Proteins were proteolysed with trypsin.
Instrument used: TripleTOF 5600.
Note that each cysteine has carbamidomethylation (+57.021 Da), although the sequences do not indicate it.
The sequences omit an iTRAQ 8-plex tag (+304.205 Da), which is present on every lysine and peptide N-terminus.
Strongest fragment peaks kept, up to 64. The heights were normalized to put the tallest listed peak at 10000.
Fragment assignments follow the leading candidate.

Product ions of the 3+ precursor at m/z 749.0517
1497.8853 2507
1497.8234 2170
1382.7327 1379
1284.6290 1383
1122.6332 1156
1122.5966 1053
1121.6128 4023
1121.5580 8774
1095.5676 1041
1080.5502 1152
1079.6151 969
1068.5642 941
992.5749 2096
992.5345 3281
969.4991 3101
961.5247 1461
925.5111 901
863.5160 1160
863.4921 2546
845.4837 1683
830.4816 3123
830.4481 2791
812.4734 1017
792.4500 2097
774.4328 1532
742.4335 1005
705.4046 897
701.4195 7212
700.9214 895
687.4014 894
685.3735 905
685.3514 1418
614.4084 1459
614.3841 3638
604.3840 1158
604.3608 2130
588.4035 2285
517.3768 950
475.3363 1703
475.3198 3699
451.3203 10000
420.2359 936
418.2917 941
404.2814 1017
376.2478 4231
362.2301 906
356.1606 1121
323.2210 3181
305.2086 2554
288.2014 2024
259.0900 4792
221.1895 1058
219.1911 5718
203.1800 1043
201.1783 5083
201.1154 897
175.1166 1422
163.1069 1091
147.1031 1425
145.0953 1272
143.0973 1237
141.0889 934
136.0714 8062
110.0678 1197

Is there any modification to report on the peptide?
Nope.

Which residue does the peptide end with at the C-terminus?
Lysine, K.

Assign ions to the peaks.
y1 (451.3203) | y2 (614.3841) | y3 (701.4195) | y4 (830.4481) | b1 (376.2478) | b2 (475.3198) | b3 (604.3608) | b4 (705.4046) | b5 (792.4500) | b6 (863.4921) | b7 (992.5345) | b8 (1121.5580) | b9 (1284.6290) | b4-H2O (687.4014) | b5-H2O (774.4328) | b6-H2O (845.4837)

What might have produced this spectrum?
AVETSAEEYMESYK
Reliability: 99%

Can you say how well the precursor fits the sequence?
The expected m/z is 749.0433, making the error +11.2 ppm.

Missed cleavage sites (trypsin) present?
Missed cleavages: none.